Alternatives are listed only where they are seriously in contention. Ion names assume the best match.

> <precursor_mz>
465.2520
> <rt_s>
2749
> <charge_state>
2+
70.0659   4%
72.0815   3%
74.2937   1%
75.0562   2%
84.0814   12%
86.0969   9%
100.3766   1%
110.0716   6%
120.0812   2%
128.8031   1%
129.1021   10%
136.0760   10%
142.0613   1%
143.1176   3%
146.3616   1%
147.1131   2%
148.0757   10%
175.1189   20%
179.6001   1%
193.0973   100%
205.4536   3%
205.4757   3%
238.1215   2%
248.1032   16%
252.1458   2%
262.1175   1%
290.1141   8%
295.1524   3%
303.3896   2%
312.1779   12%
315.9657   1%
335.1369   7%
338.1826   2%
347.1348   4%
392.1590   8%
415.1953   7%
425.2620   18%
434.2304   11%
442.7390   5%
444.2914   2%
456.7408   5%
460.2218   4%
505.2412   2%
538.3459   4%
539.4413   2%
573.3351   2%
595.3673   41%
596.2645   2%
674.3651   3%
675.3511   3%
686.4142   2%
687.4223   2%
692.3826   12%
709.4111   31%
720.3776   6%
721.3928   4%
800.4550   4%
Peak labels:
* 175.1189 = y1 +R
* 312.1779 = y2 +H
* 425.2620 = y3 +I
* 538.3459 = y4 +L
* 595.3673 = y5 +G
* 709.4111 = y6 +N
* 335.1369 = b2 +[Carbamidomethyl]-YN
* 392.1590 = b3 +G
* 505.2412 = b4 +L
* 295.1524 = y2-NH3
* 692.3826 = y6-NH3
* 193.0973 = a1
* 456.7408 = parent-NH3++
* 86.0969 = immonium L/I
* 110.0716 = immonium H
* 136.0760 = immonium Y
Top candidate: [Carbamidomethyl]-YNGLIHR
How sure: fairly confident, 85%
Runners-up: anything else (doubtful, 15%)
PTMs: carbamidomethylation on the N-terminus
Chemical formula: C41H64N14O11
Calculated mass: 928.4879 Da
Share of listed intensity explained: 65%
Bonds covered: 6 of 6
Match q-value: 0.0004
From protein: Large ribosomal subunit protein eL28 (RPL28, P46779)
Stretches of unproven order: none

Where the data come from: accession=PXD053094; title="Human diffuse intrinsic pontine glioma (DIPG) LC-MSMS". Material from Homo sapiens was analysed. Recorded for this sample: material: anti-Flag immunoprecipitate from whole-cell lysate; extract: Flag affinity pull-down, SDS-PAGE gel bands. enzyme=trypsin. The measurements used Q Exactive HF as the mass spectrometer and HCD for fragmentation.